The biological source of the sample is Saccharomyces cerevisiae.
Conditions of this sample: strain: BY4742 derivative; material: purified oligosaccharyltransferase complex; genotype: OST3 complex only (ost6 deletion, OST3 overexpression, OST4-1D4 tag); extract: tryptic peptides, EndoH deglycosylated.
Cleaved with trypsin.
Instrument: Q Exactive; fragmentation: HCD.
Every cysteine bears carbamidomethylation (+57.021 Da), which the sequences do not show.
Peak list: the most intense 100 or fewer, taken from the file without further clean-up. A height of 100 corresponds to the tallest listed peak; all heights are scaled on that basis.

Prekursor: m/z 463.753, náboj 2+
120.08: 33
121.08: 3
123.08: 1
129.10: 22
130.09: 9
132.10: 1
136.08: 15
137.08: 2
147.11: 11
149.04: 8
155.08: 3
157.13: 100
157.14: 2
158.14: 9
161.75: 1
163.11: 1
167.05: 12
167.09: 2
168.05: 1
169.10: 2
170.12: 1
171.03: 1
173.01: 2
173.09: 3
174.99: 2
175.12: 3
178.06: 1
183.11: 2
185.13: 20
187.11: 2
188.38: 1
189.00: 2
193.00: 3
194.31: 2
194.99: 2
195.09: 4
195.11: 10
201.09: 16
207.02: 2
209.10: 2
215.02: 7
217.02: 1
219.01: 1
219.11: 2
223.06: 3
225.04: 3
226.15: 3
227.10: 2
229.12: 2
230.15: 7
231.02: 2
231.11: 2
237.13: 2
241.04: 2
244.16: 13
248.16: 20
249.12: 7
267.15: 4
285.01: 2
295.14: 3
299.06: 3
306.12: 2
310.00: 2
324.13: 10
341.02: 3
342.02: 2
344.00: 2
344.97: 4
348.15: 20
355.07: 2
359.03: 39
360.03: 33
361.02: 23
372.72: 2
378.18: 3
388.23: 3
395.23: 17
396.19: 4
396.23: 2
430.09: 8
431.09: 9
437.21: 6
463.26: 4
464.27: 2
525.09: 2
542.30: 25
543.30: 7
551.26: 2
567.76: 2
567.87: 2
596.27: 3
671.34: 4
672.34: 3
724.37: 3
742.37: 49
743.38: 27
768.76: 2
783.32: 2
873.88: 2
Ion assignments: 147.11 is y1 | 248.16 is y2 | 395.23 is y3 | 542.30 is y4 | 671.34 is y5 | 742.37 is y6 | 185.13 is b2 | 129.10 is y1-18 | 130.09 is y1-17 | 230.15 is y2-18 | 724.37 is y6-18 | 157.13 is a2 | 173.09 is AE-28 internal | 201.09 is AE internal | 231.11 is FT-18 internal | 249.12 is FT internal | 267.15 is FF-28 internal | 295.14 is FF internal | 348.15 is AEF internal | 378.18 is FFT-18 internal | 396.19 is FFT internal | 120.08 is immonium F | 121.08 is immonium F 13C | 158.14 is a2 13C | 396.23 is y3 13C | 543.30 is y4 13C | 672.34 is y5 13C | 743.38 is y6 13C
Candidate: AIAEFFTK - confident, 99%
Modifications: none; Monoisotopic mass: 925.4909 Da; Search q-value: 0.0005; Source protein: Medium-chain fatty acid ethyl ester synthase/esterase 2 (EHT1, P38295); Residues: 438-445; Organism: Saccharomyces cerevisiae